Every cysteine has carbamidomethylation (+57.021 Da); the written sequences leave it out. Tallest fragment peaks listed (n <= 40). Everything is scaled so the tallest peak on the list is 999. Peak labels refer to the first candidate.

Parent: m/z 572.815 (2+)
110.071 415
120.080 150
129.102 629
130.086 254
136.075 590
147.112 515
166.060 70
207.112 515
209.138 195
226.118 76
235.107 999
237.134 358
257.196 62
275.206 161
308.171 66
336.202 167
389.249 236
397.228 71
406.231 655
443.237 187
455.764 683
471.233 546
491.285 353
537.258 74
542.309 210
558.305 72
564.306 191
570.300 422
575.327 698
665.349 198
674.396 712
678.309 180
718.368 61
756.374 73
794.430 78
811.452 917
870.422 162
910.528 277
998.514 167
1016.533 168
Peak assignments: 147.112 (y1 +K) | 275.206 (y2 +K) | 389.249 (y3 +N) | 575.327 (y4 +W) | 674.396 (y5 +V) | 811.452 (y6 +H) | 406.231 (y6^2) | 910.528 (y7 +V) | 455.764 (y7^2) | 491.285 (y8^2 +A) | 235.107 (b2 +YA) | 471.233 (b4 +VH) | 570.300 (b5 +V) | 756.374 (b6 +W) | 870.422 (b7 +N) | 998.514 (b8 +K) | 129.102 (y1-H2O) | 130.086 (y1-NH3) | 257.196 (y2-H2O) | 558.305 (y4-NH3) | 794.430 (y6-NH3) | 207.112 (a2) | 443.237 (a4) | 542.309 (a5) | 564.306 (precursor-NH3^2) | 209.138 (int VH-CO) | 237.134 (int VH) | 308.171 (int AVH) | 336.202 (int VHV) | 537.258 (int HVWN) | 110.071 (H immonium) | 136.075 (Y immonium)
Shortlist: {"YAVHVWNKK": "high, 99%"}
Monoisotopic mass: 1143.6189 Da
Intensity explained: 92%
Backbone bonds with an ion: 8 of 8
Protein: Lactosylceramide 4-alpha-galactosyltransferase (A4GALT, Q9NPC4)
Residues: 312-320
Protein's organism: Homo sapiens

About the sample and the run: Organism of origin: Homo sapiens. Ions fragmented via HCD.